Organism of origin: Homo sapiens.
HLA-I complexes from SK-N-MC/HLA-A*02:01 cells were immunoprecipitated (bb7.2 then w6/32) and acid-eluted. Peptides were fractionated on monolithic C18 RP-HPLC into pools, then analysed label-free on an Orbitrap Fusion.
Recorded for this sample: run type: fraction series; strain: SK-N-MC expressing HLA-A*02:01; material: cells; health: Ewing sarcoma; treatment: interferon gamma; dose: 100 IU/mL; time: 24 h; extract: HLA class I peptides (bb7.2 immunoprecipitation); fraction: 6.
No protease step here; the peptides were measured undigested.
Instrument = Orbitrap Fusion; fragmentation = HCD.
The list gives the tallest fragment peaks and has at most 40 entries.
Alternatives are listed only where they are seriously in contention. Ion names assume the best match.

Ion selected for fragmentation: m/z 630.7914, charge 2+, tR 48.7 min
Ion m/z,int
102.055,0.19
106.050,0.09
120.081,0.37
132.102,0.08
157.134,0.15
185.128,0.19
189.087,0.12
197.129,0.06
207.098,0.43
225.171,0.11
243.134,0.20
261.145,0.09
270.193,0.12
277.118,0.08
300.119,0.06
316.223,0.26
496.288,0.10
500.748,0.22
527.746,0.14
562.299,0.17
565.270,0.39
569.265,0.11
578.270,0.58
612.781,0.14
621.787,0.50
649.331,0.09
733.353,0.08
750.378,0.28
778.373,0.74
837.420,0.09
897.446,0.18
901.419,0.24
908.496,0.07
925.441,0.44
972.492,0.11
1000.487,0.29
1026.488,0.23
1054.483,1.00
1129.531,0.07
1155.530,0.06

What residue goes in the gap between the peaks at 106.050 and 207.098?
With a residue mass of 101.048, threonine (T) matches the gap of 101.048.

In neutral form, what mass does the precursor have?
Evaluating 2 × (m/z − 1.00728) gives 1259.568 Da.

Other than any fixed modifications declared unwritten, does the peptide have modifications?
Negative.

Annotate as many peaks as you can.
- 102.055: E immonium
- 106.050: y1
- 120.081: F immonium
- 189.087: y2-H2O
- 207.098: y2
- 270.193: b2
- 277.118: int. EF
- 527.746: b8++
- 562.299: b4
- 569.265: b9-H2O++
- 578.270: b9++
- 621.787: precursor-H2O++
- 649.331: b5
- 750.378: a6
- 778.373: b6
- 897.446: a7
- 925.441: b7
- 1026.488: a8
- 1054.483: b8
- 1155.530: b9

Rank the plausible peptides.
RLYESEFETS
Certainty: very strong, 99%
Likely also present: RLPEM(+15.99)GSNVEL/2 at m/z 630.82, with y1 132.102, y2 261.145, b4 496.288, b8 901.419, b9 1000.487, b10 1129.531